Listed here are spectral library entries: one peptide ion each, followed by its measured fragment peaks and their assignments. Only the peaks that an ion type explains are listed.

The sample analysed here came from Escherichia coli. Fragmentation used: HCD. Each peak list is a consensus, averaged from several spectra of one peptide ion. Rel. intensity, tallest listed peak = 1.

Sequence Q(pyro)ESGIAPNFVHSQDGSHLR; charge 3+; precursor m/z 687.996
| 143.118 | 0.33 | (internal GI-CO)
| 171.113 | 0.32 | (internal GI)
| 175.119 | 0.40 | (y(1))
| 212.103 | 0.35 | (internal PN)
| 241.082 | 0.12 | (b(2))
| 258.145 | 0.12 | (internal SGI)
| 288.204 | 0.10 | (y(2))
| 310.103 | 0.39 | (b(3)-H2O)
| 328.114 | 0.21 | (b(3))
| 359.172 | 0.51 | (internal PNF)
| 367.125 | 0.71 | (b(4)-H2O)
| 385.135 | 1.00 | (b(4))
| 430.207 | 0.09 | (internal APNF)
| 470.225 | 0.95 | (a(5))
| 498.220 | 0.42 | (b(5))
| 518.750 | 0.22 | (y(9)++)
| 595.301 | 0.12 | (internal PNFVH)
| 641.819 | 0.16 | (y(11)++)
| 684.345 | 0.12 | (y(6))
| 698.840 | 0.16 | (y(12)++)
| 738.362 | 0.12 | (y(13)-H2O++)
| 738.858 | 0.18 | (y(13)-NH3++)
| 773.880 | 0.12 | (y(14)-H2O++)
| 774.377 | 0.16 | (y(14)-NH3++)
| 782.885 | 0.84 | (y(14)++)
| 812.402 | 0.15 | (y(7))
| 899.434 | 0.52 | (y(8))
| 1036.492 | 0.76 | (y(9))
| 1135.563 | 0.21 | (y(10))
Certainty: 99%

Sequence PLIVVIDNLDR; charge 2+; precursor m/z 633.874
| 158.092 | 0.01 | (y(1)-NH3)
| 171.149 | 0.01 | (internal VV-CO)
| 175.119 | 0.24 | (y(1))
| 183.149 | 0.74 | (a(2))
| 199.144 | 0.01 | (internal VV)
| 199.180 | 0.05 | (internal LI-CO)
| 211.144 | 1.00 | (b(2))
| 227.175 | 0.05 | (internal LI)
| 324.228 | 0.34 | (b(3))
| 326.242 | 0.01 | (internal LIV)
| 395.301 | 0.06 | (a(4))
| 423.296 | 0.13 | (b(4))
| 500.246 | 0.01 | (y(4)-NH3)
| 517.272 | 0.18 | (y(4))
| 522.365 | 0.03 | (b(5))
| 745.382 | 0.22 | (y(6))
| 844.451 | 0.35 | (y(7))
| 943.520 | 0.40 | (y(8))
| 1056.603 | 0.28 | (y(9))
| 1169.685 | 0.05 | (y(10))
Certainty: 99%

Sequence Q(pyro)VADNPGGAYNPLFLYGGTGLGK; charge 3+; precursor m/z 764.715
| 183.114 | 0.15 | (a(2))
| 183.150 | 0.42 | (internal PL-CO)
| 187.073 | 0.18 | (internal AD)
| 187.109 | 0.09 | (y(2)-NH3)
| 204.136 | 0.27 | (y(2))
| 211.145 | 0.33 | (internal PL)
| 228.136 | 0.09 | (internal GLG)
| 230.079 | 0.25 | (internal DN)
| 282.147 | 0.19 | (b(3))
| 283.142 | 0.23 | (internal PGGA)
| 301.116 | 0.41 | (internal ADN)
| 317.221 | 0.09 | (y(3))
| 325.189 | 0.12 | (internal NPL)
| 358.214 | 0.16 | (internal PLF)
| 374.243 | 0.21 | (y(4))
| 397.171 | 0.21 | (b(4))
| 475.291 | 0.11 | (y(5))
| 511.217 | 0.31 | (b(5))
| 532.320 | 0.17 | (y(6))
| 589.334 | 0.80 | (y(7))
| 648.267 | 0.11 | (b(7)-NH3)
| 665.296 | 0.09 | (b(7))
| 705.288 | 0.13 | (b(8)-NH3)
| 722.311 | 0.17 | (b(8))
| 752.398 | 1.00 | (y(8))
| 776.323 | 0.20 | (b(9)-NH3)
| 793.351 | 0.26 | (b(9))
| 865.483 | 0.62 | (y(9))
| 891.474 | 0.14 | (y(18)++)
| 1012.552 | 0.95 | (y(10))
| 1053.430 | 0.31 | (b(11)-NH3)
| 1125.633 | 0.11 | (y(11))
| 1222.691 | 0.40 | (y(12))
Certainty: 99%